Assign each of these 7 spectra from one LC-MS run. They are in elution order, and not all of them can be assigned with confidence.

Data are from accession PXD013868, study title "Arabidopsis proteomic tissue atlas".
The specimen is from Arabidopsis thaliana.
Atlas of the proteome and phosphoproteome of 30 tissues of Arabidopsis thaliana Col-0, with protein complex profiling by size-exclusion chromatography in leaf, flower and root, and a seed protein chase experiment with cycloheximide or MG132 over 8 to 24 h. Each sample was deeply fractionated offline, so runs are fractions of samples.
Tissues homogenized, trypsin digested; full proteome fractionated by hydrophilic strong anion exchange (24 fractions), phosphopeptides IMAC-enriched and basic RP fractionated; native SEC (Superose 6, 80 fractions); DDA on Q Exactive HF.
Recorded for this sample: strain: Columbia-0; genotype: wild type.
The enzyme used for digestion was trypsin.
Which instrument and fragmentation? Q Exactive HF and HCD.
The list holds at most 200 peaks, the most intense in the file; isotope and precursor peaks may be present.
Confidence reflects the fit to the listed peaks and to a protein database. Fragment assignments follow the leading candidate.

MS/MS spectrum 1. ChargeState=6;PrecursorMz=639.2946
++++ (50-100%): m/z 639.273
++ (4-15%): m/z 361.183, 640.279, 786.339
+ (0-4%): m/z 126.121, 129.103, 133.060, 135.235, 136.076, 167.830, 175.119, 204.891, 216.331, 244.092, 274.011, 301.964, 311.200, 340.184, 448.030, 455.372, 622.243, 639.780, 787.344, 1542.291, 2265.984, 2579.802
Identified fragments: nothing assigned
First choice: unassigned

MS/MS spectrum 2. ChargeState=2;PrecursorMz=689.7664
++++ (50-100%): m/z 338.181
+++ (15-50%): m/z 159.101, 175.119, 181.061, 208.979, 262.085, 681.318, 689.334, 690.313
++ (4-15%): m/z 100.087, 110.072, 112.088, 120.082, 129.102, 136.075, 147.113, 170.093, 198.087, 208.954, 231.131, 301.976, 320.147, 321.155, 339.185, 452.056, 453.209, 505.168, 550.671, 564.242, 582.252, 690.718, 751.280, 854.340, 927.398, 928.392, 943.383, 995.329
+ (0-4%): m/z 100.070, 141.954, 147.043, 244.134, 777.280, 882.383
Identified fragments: nothing assigned
First choice: no reliable match

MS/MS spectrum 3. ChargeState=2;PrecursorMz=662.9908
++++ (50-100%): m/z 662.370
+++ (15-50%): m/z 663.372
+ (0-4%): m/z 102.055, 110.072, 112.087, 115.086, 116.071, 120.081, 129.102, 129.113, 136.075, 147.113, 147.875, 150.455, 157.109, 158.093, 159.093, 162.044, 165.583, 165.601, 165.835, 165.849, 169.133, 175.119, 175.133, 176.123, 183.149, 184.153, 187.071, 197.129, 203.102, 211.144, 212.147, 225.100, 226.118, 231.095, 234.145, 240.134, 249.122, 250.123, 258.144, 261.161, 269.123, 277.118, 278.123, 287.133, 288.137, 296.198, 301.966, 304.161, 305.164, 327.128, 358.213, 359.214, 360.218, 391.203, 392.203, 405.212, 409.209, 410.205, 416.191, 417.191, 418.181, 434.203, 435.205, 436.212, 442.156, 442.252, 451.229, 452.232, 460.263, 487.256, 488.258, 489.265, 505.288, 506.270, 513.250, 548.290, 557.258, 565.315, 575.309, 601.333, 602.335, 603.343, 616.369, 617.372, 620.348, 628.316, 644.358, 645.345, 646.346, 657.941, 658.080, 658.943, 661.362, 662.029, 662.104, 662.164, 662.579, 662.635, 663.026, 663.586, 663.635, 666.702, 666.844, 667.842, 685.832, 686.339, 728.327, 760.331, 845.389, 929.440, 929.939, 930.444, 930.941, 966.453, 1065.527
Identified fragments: nothing assigned
First choice: no reliable match

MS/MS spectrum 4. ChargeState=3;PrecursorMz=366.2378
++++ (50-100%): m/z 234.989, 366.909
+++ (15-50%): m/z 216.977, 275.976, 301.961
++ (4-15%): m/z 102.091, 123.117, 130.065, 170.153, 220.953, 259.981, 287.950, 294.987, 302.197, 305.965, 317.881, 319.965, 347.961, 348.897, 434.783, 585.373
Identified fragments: y(5) (585.373)
First choice: LGKRGSPLLR
P(correct): 0.60
Other contenders: something else (0.40)

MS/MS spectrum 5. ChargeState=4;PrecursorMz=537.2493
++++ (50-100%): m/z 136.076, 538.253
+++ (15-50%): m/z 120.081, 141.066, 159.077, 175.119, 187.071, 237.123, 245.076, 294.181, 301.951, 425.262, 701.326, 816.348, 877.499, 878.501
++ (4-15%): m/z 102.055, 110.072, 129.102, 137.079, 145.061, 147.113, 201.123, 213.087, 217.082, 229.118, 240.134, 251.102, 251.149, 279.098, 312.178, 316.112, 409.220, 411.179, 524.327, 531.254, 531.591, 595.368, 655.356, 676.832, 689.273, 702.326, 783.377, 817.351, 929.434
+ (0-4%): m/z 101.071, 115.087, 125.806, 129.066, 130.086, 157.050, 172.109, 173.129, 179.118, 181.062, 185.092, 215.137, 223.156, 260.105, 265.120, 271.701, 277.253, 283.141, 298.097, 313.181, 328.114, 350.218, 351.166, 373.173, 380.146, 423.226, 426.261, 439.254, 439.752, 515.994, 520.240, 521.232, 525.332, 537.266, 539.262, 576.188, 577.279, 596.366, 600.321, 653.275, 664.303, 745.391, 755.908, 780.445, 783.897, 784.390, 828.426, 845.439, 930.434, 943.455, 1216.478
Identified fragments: nothing assigned
First choice: no peptide assigned

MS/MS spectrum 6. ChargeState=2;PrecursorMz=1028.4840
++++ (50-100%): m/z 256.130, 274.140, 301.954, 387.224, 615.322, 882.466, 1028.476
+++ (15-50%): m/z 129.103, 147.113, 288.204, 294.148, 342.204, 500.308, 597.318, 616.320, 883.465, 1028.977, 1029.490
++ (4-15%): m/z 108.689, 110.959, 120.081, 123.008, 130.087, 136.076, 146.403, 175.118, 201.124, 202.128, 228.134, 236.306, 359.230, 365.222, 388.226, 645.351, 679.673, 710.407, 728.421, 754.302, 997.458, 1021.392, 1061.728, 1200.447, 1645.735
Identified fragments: nothing assigned
First choice: no reliable match

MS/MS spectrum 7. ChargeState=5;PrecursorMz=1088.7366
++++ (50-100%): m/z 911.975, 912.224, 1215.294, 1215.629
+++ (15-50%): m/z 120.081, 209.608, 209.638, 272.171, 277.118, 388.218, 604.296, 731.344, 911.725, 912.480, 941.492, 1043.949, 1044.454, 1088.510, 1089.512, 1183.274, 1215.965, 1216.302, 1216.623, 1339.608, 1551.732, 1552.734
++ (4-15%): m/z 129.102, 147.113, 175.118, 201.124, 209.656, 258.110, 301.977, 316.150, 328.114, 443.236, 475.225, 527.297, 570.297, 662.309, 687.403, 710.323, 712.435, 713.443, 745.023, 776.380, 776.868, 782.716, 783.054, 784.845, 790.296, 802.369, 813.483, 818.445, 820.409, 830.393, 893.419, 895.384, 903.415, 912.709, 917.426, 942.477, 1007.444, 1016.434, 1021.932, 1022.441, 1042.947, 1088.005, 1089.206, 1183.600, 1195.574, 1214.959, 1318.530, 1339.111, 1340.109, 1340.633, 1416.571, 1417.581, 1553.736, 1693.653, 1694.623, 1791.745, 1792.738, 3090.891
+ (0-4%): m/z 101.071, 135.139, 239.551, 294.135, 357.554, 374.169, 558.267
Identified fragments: nothing assigned
First choice: unidentified